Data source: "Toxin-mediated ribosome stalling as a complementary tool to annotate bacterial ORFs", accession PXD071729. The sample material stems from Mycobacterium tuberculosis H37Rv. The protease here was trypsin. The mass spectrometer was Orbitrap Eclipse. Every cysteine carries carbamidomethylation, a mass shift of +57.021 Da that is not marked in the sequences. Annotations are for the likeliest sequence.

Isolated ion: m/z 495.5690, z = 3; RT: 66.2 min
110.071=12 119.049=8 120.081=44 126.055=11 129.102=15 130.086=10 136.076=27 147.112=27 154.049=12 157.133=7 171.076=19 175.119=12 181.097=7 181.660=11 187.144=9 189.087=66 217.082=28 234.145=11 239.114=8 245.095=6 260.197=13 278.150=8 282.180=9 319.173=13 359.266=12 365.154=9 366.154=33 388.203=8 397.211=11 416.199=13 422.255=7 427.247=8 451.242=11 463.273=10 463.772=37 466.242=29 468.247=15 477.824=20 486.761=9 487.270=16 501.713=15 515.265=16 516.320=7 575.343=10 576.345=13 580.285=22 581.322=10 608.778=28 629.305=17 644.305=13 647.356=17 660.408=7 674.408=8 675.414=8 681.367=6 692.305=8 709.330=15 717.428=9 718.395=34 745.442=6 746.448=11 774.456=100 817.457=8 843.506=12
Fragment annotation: 120.081 = imm F | 466.242 = b4 | 136.076 = imm Y | 580.285 = y5 | 629.305 = b5 | 709.330 = y6 | 319.173 = y3 | 416.199 = y10^3+ | 175.119 = y1 | 110.071 = imm H | 692.305 = y6-NH3 | 239.114 = b2
Candidate: HTVQYFENFGSR
Estimated probability: 0.99
Molecular formula: C67H93N19O20 | Calculated monoisotopic mass: 1483.6844 Da | Mass error: +0.5 ppm | Intensity explained: 21% | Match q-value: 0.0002 | Protein: Probable arylsulfatase AtsB (Aryl-sulfate sulphohydrolase) (Sulfatase) (atsB, O65931) | Position in protein: 667-678 | Organism: Mycobacterium tuberculosis | Measured neutral mass: 1483.685 Da | Residues the ladder does not order: H1-T2, V3-Q4, N8-F9, G10-S11
Further peaks fit a co-eluting peptide: M(ox)PAVTDLVK (2+), giving 147.112 = y1 | 245.095 = b2 | 359.266 = y3 | 575.343 = y5 | 674.408 = y6 | 745.442 = y7